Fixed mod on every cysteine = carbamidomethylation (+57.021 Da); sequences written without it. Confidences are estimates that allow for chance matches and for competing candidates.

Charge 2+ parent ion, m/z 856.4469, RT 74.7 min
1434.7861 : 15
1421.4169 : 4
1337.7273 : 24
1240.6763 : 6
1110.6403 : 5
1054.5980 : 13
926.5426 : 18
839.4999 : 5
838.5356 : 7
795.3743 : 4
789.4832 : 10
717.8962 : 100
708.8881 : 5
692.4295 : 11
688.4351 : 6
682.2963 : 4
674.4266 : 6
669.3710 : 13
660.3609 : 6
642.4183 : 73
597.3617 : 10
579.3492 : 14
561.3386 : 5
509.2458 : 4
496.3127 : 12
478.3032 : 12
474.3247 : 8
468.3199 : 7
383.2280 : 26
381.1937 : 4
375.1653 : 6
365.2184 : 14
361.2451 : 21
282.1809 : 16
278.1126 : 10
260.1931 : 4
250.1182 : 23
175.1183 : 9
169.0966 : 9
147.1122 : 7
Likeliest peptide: NYPPWQHTTLSVLR
Match confidence: confident
Calculated monoisotopic mass: 1710.8842 Da
Intensity explained: 48%
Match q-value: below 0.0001
Organism: Homo sapiens
Observed mass: 1710.879 Da
Stretches of unproven order: N1-Y2, T9-L13
Ions assigned:
ion	m/z
y1	175.12
a2	250.12
b2	278.11
b3	375.17
int(PPW)	381.19
y11-H2O++	660.36
y11++	669.37
y6	688.44
y12-H2O++	708.89
y12++	717.90
y7	789.48
y8	926.54
y9	1054.60
y10	1240.68
y11	1337.73
y12	1434.79

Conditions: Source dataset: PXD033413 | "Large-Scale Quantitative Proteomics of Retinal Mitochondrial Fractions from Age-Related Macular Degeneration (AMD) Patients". In terms of species, the sample is from Homo sapiens. Conditions of this sample: material: retinal pigment epithelium, organelle-enriched fraction; clinical group: early AMD (Minnesota Grading System stage 2). Digestion enzyme: trypsin. Recorded on Orbitrap Fusion Lumos.